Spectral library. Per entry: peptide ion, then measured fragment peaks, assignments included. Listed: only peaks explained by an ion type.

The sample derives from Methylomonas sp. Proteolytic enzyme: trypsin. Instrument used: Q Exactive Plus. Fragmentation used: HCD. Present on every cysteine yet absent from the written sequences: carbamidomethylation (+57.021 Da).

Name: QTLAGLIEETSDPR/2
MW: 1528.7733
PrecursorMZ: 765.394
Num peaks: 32
101.072 32 a1
175.119 78 y1
202.118 27 a2
212.103 71 b2-18
213.087 28 b2-17
215.139 16 internal-TL
230.114 80 b2
242.150 26 internal-LAG
254.161 18 y2-18
255.145 37 y2-17
272.172 999 y2
325.187 66 b3-18
326.169 41 b3-17
343.198 34 b3
355.234 13 internal-LAGL
396.225 22 b4-18
397.208 60 b4-17
453.246 30 b5-18
454.229 98 b5-17
471.258 10 b5
566.330 31 b6-18
567.317 24 b6-17
575.280 24 y5
679.415 12 b7-18
704.320 32 y6
833.363 79 y7
946.447 82 y8
1059.530 20 y9
1116.553 78 y10
1187.590 56 y11
1240.607 41 b12-18
1300.678 29 y12
Estimated confidence: near certain